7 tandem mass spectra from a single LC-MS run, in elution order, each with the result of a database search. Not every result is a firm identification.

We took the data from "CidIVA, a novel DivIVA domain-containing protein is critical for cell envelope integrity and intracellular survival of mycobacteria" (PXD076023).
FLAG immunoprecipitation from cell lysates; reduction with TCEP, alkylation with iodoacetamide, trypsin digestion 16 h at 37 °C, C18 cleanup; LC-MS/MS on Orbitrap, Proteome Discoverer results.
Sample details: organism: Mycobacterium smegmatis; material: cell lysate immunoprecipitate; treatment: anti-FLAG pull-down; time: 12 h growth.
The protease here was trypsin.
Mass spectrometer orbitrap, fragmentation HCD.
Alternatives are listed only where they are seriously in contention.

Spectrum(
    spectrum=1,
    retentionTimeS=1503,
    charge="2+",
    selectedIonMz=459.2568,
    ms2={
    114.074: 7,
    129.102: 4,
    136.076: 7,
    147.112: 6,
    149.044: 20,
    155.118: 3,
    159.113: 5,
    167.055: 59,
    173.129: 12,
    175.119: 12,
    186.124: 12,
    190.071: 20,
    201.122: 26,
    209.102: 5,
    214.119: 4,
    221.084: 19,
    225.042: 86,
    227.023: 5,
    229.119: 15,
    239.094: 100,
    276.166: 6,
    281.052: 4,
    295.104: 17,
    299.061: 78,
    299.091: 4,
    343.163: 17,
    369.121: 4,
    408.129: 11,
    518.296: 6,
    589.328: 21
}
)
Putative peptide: no peptide assigned

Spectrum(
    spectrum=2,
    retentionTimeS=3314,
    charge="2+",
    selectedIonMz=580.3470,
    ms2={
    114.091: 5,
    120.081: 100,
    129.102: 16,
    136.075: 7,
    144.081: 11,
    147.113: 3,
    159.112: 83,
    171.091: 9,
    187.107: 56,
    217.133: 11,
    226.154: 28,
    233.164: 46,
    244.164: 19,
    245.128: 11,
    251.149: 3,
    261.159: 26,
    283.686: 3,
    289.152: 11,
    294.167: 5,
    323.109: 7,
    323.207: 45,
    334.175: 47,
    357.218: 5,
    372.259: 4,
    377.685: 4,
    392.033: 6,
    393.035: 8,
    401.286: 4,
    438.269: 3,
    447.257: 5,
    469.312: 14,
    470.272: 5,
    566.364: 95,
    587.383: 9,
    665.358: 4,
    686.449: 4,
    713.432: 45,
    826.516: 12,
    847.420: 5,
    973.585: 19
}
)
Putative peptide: unassigned

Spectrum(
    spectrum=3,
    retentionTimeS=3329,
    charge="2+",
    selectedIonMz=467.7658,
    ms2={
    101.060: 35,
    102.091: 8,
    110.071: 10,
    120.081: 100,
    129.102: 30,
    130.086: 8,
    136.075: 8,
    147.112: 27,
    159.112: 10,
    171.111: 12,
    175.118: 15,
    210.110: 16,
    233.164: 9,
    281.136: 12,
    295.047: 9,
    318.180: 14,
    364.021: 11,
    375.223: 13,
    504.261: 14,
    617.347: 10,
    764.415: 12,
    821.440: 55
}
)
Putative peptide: K[Acetyl]FLEDLK 85% / [Acetyl]-KFLEDLK 10%
Positional isomers that this scan does not fully resolve.
Mods: acetylation on K1 | Theoretical neutral mass: 933.5171 Da | Residues the ladder does not order: D5-L6
Annotation, taking the likeliest candidate: Imm-F (120.081), y_1-H2O (129.102), y_1 (147.112), y_4 (504.261), b_2 (318.180), y_3 (375.223), y_6 (764.415), y_5 (617.347), y_1-NH3 (130.086)

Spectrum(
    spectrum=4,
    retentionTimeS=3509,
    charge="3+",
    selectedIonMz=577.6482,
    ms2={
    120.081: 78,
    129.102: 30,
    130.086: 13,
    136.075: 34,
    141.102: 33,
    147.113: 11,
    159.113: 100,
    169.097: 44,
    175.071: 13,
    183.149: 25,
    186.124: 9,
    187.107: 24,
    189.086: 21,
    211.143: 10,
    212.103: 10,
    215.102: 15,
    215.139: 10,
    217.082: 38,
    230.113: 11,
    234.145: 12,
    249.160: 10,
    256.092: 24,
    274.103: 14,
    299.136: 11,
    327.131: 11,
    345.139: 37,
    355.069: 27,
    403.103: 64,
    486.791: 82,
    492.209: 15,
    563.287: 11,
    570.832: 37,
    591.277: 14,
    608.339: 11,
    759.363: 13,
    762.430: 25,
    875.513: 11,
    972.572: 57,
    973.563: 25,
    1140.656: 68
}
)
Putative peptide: unassigned

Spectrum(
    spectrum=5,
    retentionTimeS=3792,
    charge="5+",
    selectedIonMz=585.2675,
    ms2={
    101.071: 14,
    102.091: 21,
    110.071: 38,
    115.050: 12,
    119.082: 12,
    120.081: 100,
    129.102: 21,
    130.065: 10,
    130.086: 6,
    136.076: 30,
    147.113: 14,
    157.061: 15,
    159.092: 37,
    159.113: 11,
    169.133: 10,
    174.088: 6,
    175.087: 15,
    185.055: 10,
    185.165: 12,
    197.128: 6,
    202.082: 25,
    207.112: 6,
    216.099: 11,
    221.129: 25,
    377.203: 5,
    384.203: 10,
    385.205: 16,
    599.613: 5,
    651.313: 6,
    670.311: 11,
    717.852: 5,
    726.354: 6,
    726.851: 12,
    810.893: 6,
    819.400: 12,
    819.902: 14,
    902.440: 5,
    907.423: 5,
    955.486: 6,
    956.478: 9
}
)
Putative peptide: unassigned

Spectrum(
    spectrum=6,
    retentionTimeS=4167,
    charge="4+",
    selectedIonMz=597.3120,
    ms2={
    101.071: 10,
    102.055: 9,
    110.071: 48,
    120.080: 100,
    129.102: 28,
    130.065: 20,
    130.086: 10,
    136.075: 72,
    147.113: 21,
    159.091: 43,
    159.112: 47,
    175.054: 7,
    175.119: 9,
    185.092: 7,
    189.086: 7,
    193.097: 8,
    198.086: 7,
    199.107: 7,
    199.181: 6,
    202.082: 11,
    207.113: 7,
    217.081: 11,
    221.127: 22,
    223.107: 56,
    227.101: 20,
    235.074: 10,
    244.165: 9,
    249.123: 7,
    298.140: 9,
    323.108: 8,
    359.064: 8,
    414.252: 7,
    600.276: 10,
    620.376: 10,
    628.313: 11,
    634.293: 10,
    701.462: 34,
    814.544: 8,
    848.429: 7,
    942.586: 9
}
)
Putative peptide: unassigned

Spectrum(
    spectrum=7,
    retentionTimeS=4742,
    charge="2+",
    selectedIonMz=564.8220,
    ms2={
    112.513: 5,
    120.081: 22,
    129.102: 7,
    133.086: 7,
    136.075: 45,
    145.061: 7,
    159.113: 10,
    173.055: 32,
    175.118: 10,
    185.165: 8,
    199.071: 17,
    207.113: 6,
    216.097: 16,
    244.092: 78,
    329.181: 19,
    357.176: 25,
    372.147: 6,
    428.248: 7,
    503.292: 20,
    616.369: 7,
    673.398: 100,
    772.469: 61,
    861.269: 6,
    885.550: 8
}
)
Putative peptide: NELVVIQSAR 85%
Mods: none | Theoretical neutral mass: 1127.6299 Da | Residues the ladder does not order: N1-E2, V5-A9
Annotation: y_6 (673.398), b_2 (244.092), y_7 (772.469), b_3 (357.176), a_3 (329.181), a_2 (216.097), y_1 (175.118), y_8 (885.550), internal VIQS (428.248)